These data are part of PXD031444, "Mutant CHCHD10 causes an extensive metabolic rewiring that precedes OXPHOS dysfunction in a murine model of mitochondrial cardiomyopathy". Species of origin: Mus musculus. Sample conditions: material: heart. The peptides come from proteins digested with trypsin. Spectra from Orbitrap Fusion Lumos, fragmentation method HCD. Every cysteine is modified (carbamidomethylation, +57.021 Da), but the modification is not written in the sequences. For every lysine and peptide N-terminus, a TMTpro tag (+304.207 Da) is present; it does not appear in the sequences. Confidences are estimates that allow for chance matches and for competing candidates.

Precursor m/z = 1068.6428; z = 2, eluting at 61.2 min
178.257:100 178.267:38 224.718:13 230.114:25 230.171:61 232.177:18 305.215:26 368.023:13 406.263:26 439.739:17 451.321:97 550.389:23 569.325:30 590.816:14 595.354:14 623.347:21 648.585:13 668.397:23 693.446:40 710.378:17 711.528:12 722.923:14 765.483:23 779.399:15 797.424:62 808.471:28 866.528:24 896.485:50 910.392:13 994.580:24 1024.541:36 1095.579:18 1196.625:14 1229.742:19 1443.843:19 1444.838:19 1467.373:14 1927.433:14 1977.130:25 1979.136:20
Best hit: TYVEKVDELK
Reliability: 0.99
Elemental formula: C79[13C]21H165N15[15N]6O28 | Bonds covered: 7 of 9 | Source protein: Acyl-CoA-binding protein (Dbi, P31786) | Position in protein: 73-82 | Order not fixed by the main ion series: E4-K5, E8-L9
Identified fragments: 305.22 cleaved tag; 406.26 b1; 451.32 y1; 569.33 b2; 668.40 b3; 693.45 y3; 808.47 y4; 1229.74 b5; 1443.84 b7; 1444.84 b7 isotope